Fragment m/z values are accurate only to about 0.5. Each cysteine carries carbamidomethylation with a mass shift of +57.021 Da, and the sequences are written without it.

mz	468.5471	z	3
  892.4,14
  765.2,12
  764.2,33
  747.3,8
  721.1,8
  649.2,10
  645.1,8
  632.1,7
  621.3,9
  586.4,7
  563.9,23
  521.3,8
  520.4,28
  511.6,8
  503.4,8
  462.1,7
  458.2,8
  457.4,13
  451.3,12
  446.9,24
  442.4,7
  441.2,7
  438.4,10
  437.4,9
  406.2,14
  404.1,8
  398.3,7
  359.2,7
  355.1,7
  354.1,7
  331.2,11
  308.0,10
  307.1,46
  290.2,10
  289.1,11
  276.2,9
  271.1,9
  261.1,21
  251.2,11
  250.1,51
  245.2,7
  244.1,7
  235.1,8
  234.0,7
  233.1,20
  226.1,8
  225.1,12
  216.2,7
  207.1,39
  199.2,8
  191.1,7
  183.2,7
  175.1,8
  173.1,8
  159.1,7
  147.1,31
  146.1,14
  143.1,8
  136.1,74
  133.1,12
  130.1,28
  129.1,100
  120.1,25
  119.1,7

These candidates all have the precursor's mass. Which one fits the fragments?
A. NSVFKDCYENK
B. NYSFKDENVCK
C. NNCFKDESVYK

(B)

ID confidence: 99%
Fragment matches: y1 at 147.1; y2 at 307.1; y3 at 406.2; y5 at 649.2; y6 at 764.2; y7 at 892.4; y7++ at 446.9; y9++ at 563.9; y1-H2O at 129.1; y2-H2O at 289.1; y6-NH3 at 747.3; a2 at 250.1; b2-NH3 or y4++ at 261.1; y8++ or y4 at 520.4; imm F at 120.1; imm Y at 136.1; y6 isotope at 765.2